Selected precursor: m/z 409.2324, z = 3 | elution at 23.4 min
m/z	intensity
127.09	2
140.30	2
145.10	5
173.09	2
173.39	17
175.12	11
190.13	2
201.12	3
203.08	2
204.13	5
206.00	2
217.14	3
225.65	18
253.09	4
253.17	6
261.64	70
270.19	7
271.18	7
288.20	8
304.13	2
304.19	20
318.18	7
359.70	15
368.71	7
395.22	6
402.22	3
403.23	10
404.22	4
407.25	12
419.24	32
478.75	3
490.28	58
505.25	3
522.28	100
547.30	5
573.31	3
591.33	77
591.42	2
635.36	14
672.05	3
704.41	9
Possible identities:
1) LRHDITAMIR	near certain, 99%
Modifications: none; Formula: C52H92N18O14S; Monoisotopic mass: 1224.6761 Da; Mass error: -0.6 ppm; Bond coverage: 8 of 9; Organism: Ferrimicrobium acidiphilum; Residues whose order the peaks leave open: L1-R2
Fragment ions:
127.09,b2-NH3++
145.10,internal TA-CO
173.09,internal TA
175.12,y1
203.08,internal AM
204.13,b3++
253.09,internal HD
253.17,b2-NH3
261.64,b4++
270.19,b2
271.18,y2-NH3
288.20,y2
304.13,internal TAM
318.18,b5++
359.70,b6-H2O++
368.71,b6++
395.22,b7-H2O++
402.22,y3-NH3
403.23,precursor-H2O+++
404.22,b7++
407.25,b3
419.24,y3
478.75,y8++
490.28,y4
505.25,b4-NH3
522.28,b4
573.31,y5-H2O
591.33,y5
635.36,b5
704.41,y6

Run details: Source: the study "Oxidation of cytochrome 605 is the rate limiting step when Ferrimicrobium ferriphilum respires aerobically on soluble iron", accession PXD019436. Sample: Ferrimicrobium acidiphilum DSM 19497. Experimental condition: run type: fraction series; strain: DSM 19497; material: cells; fraction: basic reverse phase fraction 11. Proteolysis was carried out with trypsin. The spectra come from Orbitrap Fusion, and fragmentation was by HCD.